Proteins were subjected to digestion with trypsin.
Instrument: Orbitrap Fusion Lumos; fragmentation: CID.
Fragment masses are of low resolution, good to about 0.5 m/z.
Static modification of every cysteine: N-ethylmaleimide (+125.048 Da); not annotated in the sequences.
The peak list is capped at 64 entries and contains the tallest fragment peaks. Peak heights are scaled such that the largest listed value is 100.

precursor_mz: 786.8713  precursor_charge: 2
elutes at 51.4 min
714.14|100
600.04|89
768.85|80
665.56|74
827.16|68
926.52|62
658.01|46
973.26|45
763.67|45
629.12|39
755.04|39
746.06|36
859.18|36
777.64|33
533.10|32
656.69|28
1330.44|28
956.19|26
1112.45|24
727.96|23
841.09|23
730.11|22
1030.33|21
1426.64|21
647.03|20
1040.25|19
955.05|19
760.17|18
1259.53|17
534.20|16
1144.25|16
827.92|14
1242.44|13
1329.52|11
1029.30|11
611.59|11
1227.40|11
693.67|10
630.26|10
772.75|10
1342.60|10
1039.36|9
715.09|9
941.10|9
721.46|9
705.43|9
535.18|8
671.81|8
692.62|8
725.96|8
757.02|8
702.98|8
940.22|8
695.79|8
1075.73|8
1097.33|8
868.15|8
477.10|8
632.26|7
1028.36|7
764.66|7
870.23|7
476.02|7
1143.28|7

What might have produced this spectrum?
TEDDGEVLNPGDLAK (99%)

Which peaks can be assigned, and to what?
600.04 = y6, 714.14 = y7 +N, 827.16 = y8 +L, 926.52 = y9 +V, 1112.45 = y11 +GE, 1227.40 = y12 +D, 1342.60 = y13 +D, 671.81 = y13^2, 647.03 = b6, 746.06 = b7 +V, 859.18 = b8 +L, 973.26 = b9 +N, 1242.44 = b12 +PGD, 1426.64 = b14 +LA, 629.12 = b6-H2O, 841.09 = b8-H2O, 956.19 = b9-NH3, 777.64 = prec-H2O^2, 630.26 = b6-H2O+i, 715.09 = y7+i

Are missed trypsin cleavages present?
No missed cleavages.